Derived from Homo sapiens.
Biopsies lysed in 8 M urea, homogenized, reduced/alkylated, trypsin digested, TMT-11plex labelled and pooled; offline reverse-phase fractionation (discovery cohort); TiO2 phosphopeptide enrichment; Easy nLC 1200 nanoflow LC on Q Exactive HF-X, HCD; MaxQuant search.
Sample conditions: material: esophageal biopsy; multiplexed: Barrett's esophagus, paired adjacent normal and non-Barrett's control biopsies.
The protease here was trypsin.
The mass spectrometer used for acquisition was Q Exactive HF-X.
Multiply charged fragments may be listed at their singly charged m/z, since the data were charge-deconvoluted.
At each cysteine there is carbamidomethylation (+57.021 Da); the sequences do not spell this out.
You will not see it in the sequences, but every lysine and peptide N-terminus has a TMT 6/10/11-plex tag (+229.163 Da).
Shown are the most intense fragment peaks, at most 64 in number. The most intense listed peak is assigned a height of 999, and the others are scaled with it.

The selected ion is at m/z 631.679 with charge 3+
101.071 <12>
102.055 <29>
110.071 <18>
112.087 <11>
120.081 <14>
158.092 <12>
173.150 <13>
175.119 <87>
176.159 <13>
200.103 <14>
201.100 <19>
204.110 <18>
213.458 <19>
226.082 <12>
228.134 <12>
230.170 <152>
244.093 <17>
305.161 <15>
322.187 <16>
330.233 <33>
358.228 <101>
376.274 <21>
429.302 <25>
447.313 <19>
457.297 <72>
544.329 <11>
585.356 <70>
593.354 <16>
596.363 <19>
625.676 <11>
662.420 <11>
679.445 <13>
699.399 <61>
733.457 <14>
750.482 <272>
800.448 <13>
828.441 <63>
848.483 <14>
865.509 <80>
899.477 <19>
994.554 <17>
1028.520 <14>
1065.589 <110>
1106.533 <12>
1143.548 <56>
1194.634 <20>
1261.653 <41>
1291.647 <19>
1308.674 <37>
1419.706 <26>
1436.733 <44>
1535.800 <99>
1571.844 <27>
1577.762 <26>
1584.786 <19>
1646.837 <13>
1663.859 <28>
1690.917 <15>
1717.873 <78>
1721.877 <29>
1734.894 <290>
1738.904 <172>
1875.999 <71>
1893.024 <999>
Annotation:
  175.12 y1 +R
  322.19 y2 +F
  679.45 y3 +K
  750.48 y4 +A
  865.51 y5 +D
  994.55 y6 +E
  1065.59 y7 +A
  1194.63 y8 +E
  1308.67 y9 +N
  1436.73 y10 +Q
  1535.80 y11 +V
  358.23 b1 +Q
  457.30 b2 +V
  585.36 b3 +Q
  699.40 b4 +N
  828.44 b5 +E
  899.48 b6 +A
  1028.52 b7 +E
  1143.55 b8 +D
  1571.84 b10 +AK
  158.09 y1-NH3
  305.16 y2-NH3
  662.42 y3-NH3
  733.46 y4-NH3
  848.48 y5-NH3
  1291.65 y9-NH3
  1419.71 y10-NH3
  330.23 a1
  429.30 a2
  800.45 a5
  625.68 prec-H2O+++
  1893.02 prec
  544.33 DAK internal
  101.07 imm(Q)
  102.06 imm(E)
  112.09 imm(R-NH3)
  120.08 imm(F)
  230.17 whole tag
Hits: {"QVQNEAEDAKFR": "confident, 99%"}
Matched intensity: 72% | Bonds covered: 11 of 11 | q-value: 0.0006 | Source protein: Isoform long of Serine protease inhibitor Kazal-type 5 (SPINK5, Q9NQ38-3) | Position in protein: 918-929 | Protein's organism: Homo sapiens | Observed mass: 1892.015 Da | Residues the ladder does not order: none